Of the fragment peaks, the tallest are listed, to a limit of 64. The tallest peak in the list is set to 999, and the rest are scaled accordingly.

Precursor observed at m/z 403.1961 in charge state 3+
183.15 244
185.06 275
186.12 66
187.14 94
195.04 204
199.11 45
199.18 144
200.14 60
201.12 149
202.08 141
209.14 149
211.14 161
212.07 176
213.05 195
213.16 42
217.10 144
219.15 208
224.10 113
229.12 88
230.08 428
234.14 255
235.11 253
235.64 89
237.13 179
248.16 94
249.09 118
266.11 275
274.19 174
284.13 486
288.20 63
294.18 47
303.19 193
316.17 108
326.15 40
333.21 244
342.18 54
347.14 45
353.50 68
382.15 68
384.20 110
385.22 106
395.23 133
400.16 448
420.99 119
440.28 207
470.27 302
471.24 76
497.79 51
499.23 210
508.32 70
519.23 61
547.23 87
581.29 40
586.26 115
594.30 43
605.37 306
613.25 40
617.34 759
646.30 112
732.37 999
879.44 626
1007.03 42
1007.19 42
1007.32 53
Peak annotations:
234.14: y_2
333.21: y_3
470.27: y_4
235.64: y_4^2
617.34: y_5
732.37: y_6
879.44: y_7
230.08: b_2
212.07: b_2-H2O
213.05: b_2-NH3
202.08: a_2
384.20: int FHV
400.16: int DFH
471.24: int FHVS
499.23: int DFHV
547.23: int FDFH
Suggested sequence: DNVFDFHVSK
Probability correct: 99%
Modifications: none
Precursor mass error: -0.4 ppm
Matched intensity: 46%
Source protein: Retrograde regulation protein 2 (RTG2, P32608)
Protein positions: 499-508

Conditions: Species sampled: Saccharomyces cerevisiae. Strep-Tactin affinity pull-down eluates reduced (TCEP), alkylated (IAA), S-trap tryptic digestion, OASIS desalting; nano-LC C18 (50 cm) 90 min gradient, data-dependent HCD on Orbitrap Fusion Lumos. The sample: material: affinity pull-down eluate. Protease used: trypsin. Mass spectrometer used: Orbitrap Fusion Lumos. Processing: isotope clusters collapsed and converted to charge 1; other peaks left as measured.